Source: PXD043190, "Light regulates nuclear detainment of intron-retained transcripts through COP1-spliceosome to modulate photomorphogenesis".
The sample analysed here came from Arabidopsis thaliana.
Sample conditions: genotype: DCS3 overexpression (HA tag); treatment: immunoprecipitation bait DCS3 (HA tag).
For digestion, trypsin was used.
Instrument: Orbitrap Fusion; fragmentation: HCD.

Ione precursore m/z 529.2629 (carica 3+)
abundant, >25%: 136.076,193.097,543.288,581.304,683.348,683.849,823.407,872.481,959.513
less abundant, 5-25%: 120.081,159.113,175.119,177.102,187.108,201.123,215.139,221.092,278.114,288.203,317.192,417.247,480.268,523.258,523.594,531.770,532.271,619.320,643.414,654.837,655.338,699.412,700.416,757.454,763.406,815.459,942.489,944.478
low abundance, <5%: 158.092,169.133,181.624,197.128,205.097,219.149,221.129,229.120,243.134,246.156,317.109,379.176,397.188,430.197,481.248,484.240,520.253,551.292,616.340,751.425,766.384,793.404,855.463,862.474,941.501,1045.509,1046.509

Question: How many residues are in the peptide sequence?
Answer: It has 14 residues.

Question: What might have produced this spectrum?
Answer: GYGFVTFRDPEAAR [0.99]

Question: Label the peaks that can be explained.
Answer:
175.119 → y1
246.156 → y2
317.192 → y3
543.288 → y5
481.248 → y8^2
531.770 → y9^2
581.304 → y10^2
654.837 → y11^2
683.348 → y12^2
221.092 → b2
278.114 → b3
158.092 → y1-NH3
1045.509 → y9-NH3
193.097 → a2
523.258 → parent-H2O^3
177.102 → internal-GF-CO
201.123 → internal-VT
205.097 → internal-GF
520.253 → internal-TFRD
120.081 → imm(F)
136.076 → imm(Y)
532.271 → y9^2+i
683.849 → y12^2+i
1046.509 → y9-NH3+i

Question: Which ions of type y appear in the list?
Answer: y1, y2, y3, y5, y8, y9, y10, y11 and y12.

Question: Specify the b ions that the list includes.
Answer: b2 and b3.

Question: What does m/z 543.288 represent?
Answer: Peak m/z 543.288 -> y5: the last 5 residues (PEAAR), charge 1+.

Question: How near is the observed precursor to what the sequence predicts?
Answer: m/z calculated: 529.2634. Resulting error: -1.0 ppm.